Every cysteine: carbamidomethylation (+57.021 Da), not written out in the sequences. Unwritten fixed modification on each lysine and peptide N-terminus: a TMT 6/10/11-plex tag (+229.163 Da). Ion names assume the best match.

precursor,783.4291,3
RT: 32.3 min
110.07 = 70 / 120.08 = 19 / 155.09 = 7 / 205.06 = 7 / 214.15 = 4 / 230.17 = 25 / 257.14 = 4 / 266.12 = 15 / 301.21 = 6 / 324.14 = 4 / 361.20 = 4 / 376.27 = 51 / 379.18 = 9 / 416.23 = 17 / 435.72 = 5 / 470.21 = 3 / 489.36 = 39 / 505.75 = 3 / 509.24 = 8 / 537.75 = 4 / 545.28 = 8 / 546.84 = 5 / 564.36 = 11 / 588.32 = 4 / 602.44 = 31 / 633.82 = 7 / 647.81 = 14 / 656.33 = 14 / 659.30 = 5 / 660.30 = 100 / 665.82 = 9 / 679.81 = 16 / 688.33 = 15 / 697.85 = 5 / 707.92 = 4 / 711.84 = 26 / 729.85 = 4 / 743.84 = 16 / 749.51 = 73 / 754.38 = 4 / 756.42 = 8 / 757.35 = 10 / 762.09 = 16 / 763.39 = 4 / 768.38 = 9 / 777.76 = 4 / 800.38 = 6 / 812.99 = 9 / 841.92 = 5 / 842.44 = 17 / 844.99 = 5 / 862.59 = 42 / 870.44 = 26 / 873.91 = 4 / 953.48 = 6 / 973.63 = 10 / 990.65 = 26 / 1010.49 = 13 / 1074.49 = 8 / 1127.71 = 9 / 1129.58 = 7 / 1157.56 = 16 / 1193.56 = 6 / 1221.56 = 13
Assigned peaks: 110.07 (immonium H) | 120.08 (immonium F) | 205.06 (int(M(+15.99)G)) | 230.17 (intact tag) | 266.12 (int(HQ)) | 301.21 (b1) | 376.27 (y1) | 416.23 (b2) | 470.21 (int(GFHQ)) | 489.36 (y2) | 545.28 (b3) | 564.36 (y7 2+) | 602.44 (y3) | 660.30 (b4) | 679.81 (b10 2+) | 743.84 (b11 2+) | 749.51 (y4) | 757.35 (b5) | 762.09 (precursor-CH4SO 3+) | 777.76 (precursor-NH3 3+) | 800.38 (b12 2+) | 812.99 (y12-CH4SO 2+) | 842.44 (a6) | 844.99 (y12 2+) | 862.59 (y5) | 870.44 (b6) | 953.48 (b7-CH4SO) | 973.63 (y6-NH3) | 990.65 (y6) | 1010.49 (b8-CH4SO) | 1074.49 (b8) | 1127.71 (y7) | 1157.56 (b9-CH4SO) | 1193.56 (a9) | 1221.56 (b9)
Match: ADEDPIM(+15.99)GFHQIFLLK
Confidence: near certain
Alternatives: none close
Molecular formula: C103[13C]8H172N22[15N]2O29S | Explained intensity: 79% | Measured neutral mass: 2347.265 Da | Stretches of unproven order: M7-G8

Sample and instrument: Sample organism: Gallus gallus. The study examines how reticuloendotheliosis virus infection changes the proteome of the chicken bursa of Fabricius over time. Uninfected control chickens were compared with chickens 7, 14, 21 and 28 days after intraperitoneal infection, three chickens per group, using TMT labelling with all groups pooled in each multiplexed set. Sample details: strain: specific-pathogen-free chicken; material: bursa of Fabricius; fraction: 5. The digest was prepared with trypsin. Data were collected with HCD fragmentation on Q Exactive Plus.